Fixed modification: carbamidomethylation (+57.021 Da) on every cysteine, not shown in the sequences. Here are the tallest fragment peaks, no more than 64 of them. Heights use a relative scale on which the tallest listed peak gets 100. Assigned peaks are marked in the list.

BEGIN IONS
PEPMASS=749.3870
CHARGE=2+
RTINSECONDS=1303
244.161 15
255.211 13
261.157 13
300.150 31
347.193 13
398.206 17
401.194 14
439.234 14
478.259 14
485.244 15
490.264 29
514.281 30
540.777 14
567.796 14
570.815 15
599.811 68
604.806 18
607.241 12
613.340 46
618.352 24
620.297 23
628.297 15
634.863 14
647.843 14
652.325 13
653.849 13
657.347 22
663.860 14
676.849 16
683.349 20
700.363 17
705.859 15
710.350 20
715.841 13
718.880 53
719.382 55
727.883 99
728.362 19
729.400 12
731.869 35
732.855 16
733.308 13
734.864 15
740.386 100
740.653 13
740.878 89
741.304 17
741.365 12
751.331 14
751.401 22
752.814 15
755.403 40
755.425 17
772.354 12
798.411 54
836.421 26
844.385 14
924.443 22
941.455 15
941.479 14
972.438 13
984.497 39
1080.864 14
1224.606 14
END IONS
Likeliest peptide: unknown

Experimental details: Conditions of this sample: organism: Macaca fascicularis; material: sperm. Digest: trypsin. What were the spectra measured on? timsTOF Pro.